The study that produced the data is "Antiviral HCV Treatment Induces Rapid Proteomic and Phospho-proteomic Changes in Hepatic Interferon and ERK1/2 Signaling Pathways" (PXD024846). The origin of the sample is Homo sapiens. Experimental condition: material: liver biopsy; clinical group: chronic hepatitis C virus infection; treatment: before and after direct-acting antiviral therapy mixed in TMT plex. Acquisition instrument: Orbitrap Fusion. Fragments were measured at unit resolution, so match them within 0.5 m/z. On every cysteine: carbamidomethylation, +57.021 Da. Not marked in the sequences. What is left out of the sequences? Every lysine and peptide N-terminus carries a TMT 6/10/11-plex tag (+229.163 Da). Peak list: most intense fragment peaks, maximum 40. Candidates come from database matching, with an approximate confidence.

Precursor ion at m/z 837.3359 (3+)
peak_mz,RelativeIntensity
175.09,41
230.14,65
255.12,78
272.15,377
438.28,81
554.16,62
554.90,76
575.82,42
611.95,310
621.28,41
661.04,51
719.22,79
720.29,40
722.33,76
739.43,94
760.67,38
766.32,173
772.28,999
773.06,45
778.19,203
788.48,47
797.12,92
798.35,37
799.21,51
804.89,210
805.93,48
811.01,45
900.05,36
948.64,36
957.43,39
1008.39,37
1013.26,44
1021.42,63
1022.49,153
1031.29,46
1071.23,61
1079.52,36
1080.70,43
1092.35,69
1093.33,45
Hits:
1) LSSSDRYS[Phospho]DAS[Phospho]DDSFSEPR, probability 25%
2) LSSSDRYS[Phospho]DASDDS[Phospho]FSEPR, probability 20%
3) LSSSDRYS[Phospho]DASDDSFS[Phospho]EPR, probability 15%
4) LS[Phospho]SSDRYSDAS[Phospho]DDSFSEPR, probability 5%
Too few site-determining ions to place the modification firmly.
Observed mass: 2508.986 Da
Peak annotations, assuming the first:
175.09	y1
255.12	y2-NH3
272.15	y2
438.28	b6++
554.16	b8-H3PO4++
611.95	b9-H3PO4++
661.04	b9++
719.22	b5
720.29	b5 13C
722.33	y6
788.48	b12-H3PO4++
804.89	precursor-H3PO4+++
948.64	y16-H3PO4++
1071.23	b17-H3PO4++
1092.35	y10-H3PO4
1093.33	y10-H3PO4 13C